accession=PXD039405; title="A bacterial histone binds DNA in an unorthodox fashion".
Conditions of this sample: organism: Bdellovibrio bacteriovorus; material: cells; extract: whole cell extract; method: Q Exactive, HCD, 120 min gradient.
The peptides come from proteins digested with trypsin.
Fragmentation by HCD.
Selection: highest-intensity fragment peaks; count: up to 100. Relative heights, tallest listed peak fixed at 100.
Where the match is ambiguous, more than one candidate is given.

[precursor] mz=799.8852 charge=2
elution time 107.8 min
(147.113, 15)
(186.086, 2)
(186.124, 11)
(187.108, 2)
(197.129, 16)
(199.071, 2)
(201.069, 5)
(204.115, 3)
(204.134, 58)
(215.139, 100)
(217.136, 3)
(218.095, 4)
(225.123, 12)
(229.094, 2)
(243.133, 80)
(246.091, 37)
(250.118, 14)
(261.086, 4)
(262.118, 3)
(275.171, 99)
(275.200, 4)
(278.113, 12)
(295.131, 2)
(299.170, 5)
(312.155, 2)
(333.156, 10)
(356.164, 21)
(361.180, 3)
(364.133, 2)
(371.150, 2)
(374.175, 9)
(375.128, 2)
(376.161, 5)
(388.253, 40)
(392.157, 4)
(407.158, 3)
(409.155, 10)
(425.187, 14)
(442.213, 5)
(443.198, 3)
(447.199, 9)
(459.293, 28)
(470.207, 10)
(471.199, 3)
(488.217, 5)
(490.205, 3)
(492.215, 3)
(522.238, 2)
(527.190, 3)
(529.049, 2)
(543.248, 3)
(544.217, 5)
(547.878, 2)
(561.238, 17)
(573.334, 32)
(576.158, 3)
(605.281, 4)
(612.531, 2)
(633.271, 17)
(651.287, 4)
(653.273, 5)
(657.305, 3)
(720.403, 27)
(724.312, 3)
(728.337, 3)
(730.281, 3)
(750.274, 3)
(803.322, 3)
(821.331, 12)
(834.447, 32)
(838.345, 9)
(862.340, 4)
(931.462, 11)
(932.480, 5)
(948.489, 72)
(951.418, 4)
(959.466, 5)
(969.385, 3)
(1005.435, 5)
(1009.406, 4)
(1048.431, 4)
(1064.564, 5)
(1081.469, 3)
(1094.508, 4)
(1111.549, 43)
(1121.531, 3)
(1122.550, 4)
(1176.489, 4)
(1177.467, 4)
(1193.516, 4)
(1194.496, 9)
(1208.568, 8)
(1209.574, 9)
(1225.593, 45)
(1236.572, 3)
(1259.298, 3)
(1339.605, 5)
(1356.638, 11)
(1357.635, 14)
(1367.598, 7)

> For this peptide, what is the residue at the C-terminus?
Lysine (K).

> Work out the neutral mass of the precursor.
Take the m/z, subtract 1.00728, multiply what remains by 2, and you get 1597.756 Da.

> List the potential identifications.
1. ELMNYNNFNAIAGK (firm)

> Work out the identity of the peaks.
147.11: y1; 204.13: y2; 275.17: y3; 388.25: y4; 459.29: y5; 573.33: y6; 720.40: y7; 834.45: y8; 948.49: y9; 1111.55: y10; 1225.59: y11; 1356.64: y12; 243.13: b2; 374.18: b3; 488.22: b4; 651.29: b5; 186.12: y2-H2O; 187.11: y2-NH3; 931.46: y9-NH3; 1208.57: y11-NH3; 1339.61: y12-NH3; 225.12: b2-H2O; 356.16: b3-H2O; 470.21: b4-H2O; 633.27: b5-H2O; 862.34: b7-NH3; 1009.41: b8-NH3; 1194.50: b10-NH3; 215.14: a2; 186.09: int(NA); 218.10: int(MN-CO); 229.09: int(NN); 246.09: int(MN); 250.12: int(NY-CO); 262.12: int(NF); 278.11: int(NY); 299.17: int(NAI); 333.16: int(FNA); 376.16: int(NNF); 392.16: int(NYN); 409.16: int(MNY); 447.20: int(NFNA); 490.21: int(NNFN); 522.24: int(LMNY); 1209.57: y11-NH3 13C; 1357.64: y12 13C

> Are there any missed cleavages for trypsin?
The peptide contains none.

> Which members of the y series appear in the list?
y1, y2, y3, y4, y5, y6, y7, y8, y9, y10, y11 and y12.